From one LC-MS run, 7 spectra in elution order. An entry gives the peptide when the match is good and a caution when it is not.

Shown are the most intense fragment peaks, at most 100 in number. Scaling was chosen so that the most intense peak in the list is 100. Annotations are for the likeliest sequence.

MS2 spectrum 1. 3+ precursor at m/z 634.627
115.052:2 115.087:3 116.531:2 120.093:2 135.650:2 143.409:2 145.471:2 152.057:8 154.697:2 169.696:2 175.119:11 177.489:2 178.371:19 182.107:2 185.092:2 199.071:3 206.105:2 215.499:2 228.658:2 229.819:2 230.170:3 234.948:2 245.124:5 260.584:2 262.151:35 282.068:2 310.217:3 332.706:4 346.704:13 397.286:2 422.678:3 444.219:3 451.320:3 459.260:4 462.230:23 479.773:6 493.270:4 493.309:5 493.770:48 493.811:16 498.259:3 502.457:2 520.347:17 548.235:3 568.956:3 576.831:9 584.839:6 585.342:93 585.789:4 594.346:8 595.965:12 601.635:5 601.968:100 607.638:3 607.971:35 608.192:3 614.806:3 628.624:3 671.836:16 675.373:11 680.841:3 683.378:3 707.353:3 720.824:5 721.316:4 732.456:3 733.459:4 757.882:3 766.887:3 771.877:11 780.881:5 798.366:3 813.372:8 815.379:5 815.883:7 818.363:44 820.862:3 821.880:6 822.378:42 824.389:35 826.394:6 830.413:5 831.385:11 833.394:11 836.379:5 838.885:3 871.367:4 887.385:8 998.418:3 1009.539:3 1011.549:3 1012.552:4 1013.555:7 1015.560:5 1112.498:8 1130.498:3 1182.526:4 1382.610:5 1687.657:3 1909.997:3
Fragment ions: 175.119 is y1, 185.092 is internal PS, 245.124 is y2-NH3, 262.151 is y2, 346.704 is b4++, 444.219 is y4-H2O, 459.260 is b6++, 462.230 is y4, 493.770 is b7-H3PO4++, 601.968 is p-H3PO4+++, 628.624 is p-H2O+++, 671.836 is b11-H3PO4++, 675.373 is b4-NH3, 707.353 is b12-H3PO4++, 720.824 is b11++, 721.316 is y7, 771.877 is b13-H3PO4++, 818.363 is y8, 820.862 is b13++, 887.385 is y9-H3PO4, 1112.498 is y11-H3PO4
Possible identities:
#1 (tmtpro)-SGSRPQS(ph)PSGDAESR (0.99)
Modifications: a TMTpro tag on the N-terminus and phosphorylation on S7 | Elemental formula: C66[13C]7H122N23[15N]2O32P

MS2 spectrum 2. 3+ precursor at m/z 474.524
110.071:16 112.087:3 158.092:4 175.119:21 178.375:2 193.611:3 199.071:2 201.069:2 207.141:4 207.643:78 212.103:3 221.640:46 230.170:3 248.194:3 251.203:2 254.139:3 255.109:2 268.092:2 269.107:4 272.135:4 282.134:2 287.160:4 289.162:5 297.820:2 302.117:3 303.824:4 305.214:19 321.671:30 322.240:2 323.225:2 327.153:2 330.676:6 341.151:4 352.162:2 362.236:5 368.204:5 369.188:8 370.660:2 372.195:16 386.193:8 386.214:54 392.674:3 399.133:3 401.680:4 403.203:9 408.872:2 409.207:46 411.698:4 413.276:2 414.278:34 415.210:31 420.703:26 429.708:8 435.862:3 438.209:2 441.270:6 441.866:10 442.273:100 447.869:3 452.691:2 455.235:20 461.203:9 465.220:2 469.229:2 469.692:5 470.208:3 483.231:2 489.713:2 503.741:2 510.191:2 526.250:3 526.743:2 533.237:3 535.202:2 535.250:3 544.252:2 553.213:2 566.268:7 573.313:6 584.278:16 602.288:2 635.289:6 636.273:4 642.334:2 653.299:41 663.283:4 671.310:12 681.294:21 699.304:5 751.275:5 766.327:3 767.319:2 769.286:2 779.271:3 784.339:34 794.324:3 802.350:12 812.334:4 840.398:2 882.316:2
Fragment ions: 110.071 is imm H, 112.087 is imm R-NH3, 158.092 is y1-NH3, 175.119 is y1, 193.611 is y3++, 212.103 is internal PN, 221.640 is b1++, 272.135 is y2-NH3, 287.160 is b2++, 289.162 is y2, 305.214 is cleaved tag, 321.671 is b3-H3PO4++, 368.204 is y3-H2O, 369.188 is y3-NH3, 370.660 is b3++, 386.193 is b4-H3PO4++, 386.214 is y3, 414.278 is a1, 441.866 is p-H3PO4+++, 442.273 is b1, 455.235 is y4-H3PO4, 469.692 is b5-H3PO4++, 535.202 is y4-H2O, 553.213 is y4, 573.313 is b2, 584.278 is y5-H3PO4, 642.334 is b3-H3PO4, 751.275 is y6-H3PO4, 882.316 is y7-H3PO4
Possible identities:
#1 (tmtpro)-HMS(ph)ES(ph)PNR (0.99)
Modifications: a TMTpro tag on the N-terminus, phosphorylation on S3 and phosphorylation on S5 | Elemental formula: C45[13C]7H87N15[15N]2O23P2S

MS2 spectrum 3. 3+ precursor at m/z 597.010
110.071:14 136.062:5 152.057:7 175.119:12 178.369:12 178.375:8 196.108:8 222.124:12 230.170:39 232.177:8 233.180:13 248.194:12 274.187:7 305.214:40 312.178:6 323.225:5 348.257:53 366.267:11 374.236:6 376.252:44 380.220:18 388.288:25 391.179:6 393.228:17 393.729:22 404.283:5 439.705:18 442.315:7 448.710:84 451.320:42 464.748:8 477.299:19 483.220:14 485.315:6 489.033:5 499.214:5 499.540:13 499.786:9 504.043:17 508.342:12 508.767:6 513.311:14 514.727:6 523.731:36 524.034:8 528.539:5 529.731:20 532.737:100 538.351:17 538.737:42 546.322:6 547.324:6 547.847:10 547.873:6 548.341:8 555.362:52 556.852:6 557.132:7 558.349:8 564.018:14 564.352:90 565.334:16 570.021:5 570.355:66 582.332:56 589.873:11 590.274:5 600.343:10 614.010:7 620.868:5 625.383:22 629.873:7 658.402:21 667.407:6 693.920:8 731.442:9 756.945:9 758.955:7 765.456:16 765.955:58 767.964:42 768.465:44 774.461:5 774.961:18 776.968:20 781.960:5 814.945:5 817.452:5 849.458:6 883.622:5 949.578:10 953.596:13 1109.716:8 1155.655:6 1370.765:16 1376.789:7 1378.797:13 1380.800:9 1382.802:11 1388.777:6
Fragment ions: 110.071 is imm H, 305.214 is cleaved tag, 348.257 is a1, 376.252 is b1, 442.315 is y2++, 451.320 is y1, 485.315 is a2, 513.311 is b2, 555.362 is y4++, 564.352 is p-H3PO4+++, 582.332 is b3-H3PO4, 589.873 is y5-H3PO4++, 620.868 is b6-H3PO4++, 658.402 is y6-H3PO4++, 883.622 is y2, 1109.716 is y4
Possible identities:
#1 (tmtpro)-AHS(ph)PEK(tmtpro)K(tmtpro) (0.99)
Modifications: a TMTpro tag on the N-terminus, phosphorylation on S3, a TMTpro tag on K6 and a TMTpro tag on K7 | Elemental formula: C58[13C]21H133N14[15N]6O23P

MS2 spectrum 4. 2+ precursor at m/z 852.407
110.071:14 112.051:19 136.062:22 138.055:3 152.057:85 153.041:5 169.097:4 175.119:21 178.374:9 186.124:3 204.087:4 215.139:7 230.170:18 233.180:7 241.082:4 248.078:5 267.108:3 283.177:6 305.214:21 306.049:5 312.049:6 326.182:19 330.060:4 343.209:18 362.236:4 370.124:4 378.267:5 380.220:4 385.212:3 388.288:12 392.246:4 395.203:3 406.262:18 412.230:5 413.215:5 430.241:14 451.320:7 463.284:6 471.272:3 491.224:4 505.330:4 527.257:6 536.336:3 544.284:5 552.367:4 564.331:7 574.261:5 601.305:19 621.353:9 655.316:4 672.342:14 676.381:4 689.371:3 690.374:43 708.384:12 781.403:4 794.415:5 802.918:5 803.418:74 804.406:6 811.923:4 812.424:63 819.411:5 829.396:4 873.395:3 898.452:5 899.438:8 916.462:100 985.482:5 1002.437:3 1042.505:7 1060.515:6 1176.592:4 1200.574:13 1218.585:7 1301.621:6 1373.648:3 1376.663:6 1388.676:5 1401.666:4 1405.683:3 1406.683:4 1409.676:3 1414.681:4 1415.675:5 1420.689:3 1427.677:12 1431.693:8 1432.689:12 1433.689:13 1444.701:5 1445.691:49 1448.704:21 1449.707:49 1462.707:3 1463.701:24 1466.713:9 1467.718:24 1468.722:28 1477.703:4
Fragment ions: 175.119 is y1, 305.214 is cleaved tag, 326.182 is y3-NH3, 343.209 is y3, 378.267 is a1, 406.262 is b1, 412.230 is y4-H2O, 413.215 is y4-NH3, 430.241 is y4, 463.284 is b2, 527.257 is y5-NH3, 536.336 is a3, 544.284 is y5, 564.331 is b3, 574.261 is internal PFAGNS, 601.305 is y6, 621.353 is b4, 655.316 is y7-NH3, 672.342 is y7, 690.374 is b5-H3PO4, 803.418 is p-H3PO4++, 819.411 is y8, 898.452 is y9-H2O, 899.438 is y9-NH3, 916.462 is y9, 985.482 is y10-H3PO4, 1042.505 is y11-H3PO4, 1176.592 is b10-H3PO4, 1200.574 is y13-H3PO4
Possible identities:
#1 (tmtpro)-TGTGS(ph)PFAGNSPAR (0.99)
Modifications: a TMTpro tag on the N-terminus and phosphorylation on S5 | Elemental formula: C63[13C]7H112N19[15N]2O26P

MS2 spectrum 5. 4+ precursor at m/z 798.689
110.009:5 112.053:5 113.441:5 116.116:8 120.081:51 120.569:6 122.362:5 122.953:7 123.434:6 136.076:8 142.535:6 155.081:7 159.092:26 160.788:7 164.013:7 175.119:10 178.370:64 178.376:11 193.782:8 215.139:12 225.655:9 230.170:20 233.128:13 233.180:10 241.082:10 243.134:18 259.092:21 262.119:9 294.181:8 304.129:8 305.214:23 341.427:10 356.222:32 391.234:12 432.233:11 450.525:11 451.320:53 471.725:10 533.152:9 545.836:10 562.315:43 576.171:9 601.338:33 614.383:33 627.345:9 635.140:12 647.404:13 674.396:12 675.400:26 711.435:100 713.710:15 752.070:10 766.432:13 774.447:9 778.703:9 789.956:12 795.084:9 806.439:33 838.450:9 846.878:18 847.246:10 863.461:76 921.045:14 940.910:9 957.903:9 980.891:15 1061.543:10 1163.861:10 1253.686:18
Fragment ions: 136.076 is imm Y, 155.081 is internal GP, 159.092 is imm W, 305.214 is cleaved tag, 356.222 is y3++, 451.320 is y1, 562.315 is b2, 614.383 is y2, 647.404 is a3, 675.400 is b3, 711.435 is y3, 806.439 is b4, 863.461 is b5, 921.045 is y10++, 1253.686 is b9-H3PO4
Possible identities:
#1 (tmtpro)-EQIMGPPIT(ph)PVK(tmtpro)DSLWPYK(tmtpro) (0.90)
Modifications: a TMTpro tag on the N-terminus, phosphorylation on T9, a TMTpro tag on K12 and a TMTpro tag on K19 | Elemental formula: C127[13C]21H235N26[15N]6O40PS

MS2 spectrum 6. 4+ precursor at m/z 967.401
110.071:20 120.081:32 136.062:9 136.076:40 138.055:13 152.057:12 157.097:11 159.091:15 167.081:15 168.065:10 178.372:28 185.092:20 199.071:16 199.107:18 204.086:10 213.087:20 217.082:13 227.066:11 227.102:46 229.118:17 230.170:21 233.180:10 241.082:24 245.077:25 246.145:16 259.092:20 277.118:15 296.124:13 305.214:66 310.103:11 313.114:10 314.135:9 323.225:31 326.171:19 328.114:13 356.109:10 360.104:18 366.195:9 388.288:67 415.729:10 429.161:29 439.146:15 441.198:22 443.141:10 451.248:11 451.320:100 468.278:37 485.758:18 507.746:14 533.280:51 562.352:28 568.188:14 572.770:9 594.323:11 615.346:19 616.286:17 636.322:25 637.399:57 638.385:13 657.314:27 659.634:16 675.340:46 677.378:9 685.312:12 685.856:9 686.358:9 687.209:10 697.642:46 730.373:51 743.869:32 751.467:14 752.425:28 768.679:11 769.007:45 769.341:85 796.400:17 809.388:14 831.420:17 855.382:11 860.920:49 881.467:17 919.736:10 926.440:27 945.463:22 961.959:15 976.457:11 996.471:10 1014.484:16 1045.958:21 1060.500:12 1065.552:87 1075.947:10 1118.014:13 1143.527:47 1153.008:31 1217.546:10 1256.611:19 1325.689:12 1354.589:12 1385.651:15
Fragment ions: 120.081 is imm F, 136.076 is imm Y, 159.091 is imm W, 296.124 is internal PSE-H2O, 305.214 is cleaved tag, 314.135 is internal PSE, 360.104 is internal DED, 429.161 is internal PSED, 451.320 is y1, 468.278 is b1, 533.280 is y6++, 615.346 is b2, 637.399 is y2, 730.373 is b3, 752.425 is y3, 831.420 is b4, 881.467 is y4, 945.463 is b5, 1014.484 is b6-H3PO4, 1065.552 is y6, 1143.527 is b7-H3PO4, 1256.611 is b8-H3PO4, 1354.589 is b8, 1385.651 is b9-H3PO4
Possible identities:
#1 (tmtpro)-YFDTNS(ph)EIEEES(ph)EEDEDYIPSEDWK(tmtpro) (0.80)
#2 (tmtpro)-YFDTNS(ph)EIEEESEEDEDY(ph)IPSEDWK(tmtpro) (0.20)
The peaks do not settle the modification site.

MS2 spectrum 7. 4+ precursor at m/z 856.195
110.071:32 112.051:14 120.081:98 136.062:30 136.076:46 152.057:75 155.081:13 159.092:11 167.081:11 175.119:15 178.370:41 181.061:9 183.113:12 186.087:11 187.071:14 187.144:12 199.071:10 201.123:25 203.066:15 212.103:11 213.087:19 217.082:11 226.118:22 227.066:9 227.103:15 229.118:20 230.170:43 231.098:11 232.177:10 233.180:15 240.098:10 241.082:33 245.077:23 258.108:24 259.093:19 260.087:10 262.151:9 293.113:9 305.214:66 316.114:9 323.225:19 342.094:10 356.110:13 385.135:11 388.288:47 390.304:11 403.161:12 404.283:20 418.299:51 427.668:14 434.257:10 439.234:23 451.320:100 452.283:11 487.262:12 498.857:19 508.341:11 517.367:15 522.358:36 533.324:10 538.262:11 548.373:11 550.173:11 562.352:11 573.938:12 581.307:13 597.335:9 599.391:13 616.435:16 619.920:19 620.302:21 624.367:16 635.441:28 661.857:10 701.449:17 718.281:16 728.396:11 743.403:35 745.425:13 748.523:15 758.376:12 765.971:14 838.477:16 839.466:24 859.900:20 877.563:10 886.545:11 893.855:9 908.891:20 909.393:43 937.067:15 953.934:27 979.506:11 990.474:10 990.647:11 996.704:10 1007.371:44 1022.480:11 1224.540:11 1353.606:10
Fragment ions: 136.076 is imm Y, 305.214 is cleaved tag, 451.320 is y1, 498.857 is y3++, 619.920 is y5++, 620.302 is b3-H3PO4, 701.449 is y6++, 718.281 is b3, 765.971 is y7++, 886.545 is y9++, 909.393 is b6-H3PO4, 937.067 is y10++, 996.704 is y3, 1007.371 is b6, 1022.480 is b7-H3PO4, 1224.540 is b9-H3PO4
Possible identities:
#1 (tmtpro)-S(ph)MDSSDLSDGAVTLQEYLELK(tmtpro)K(tmtpro) (0.98)
Modifications: a TMTpro tag on the N-terminus, phosphorylation on S1, a TMTpro tag on K21 and a TMTpro tag on K22 | Elemental formula: C127[13C]21H245N28[15N]6O52PS

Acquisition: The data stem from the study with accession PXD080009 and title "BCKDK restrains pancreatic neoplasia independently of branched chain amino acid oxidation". Sample from Mus musculus. Sample conditions: material: pancreas tissue; extract: phosphopeptide enrichment (Fe-NTA). Digestion enzyme: trypsin. Fragmentation: HCD; instrument: Orbitrap Fusion Lumos.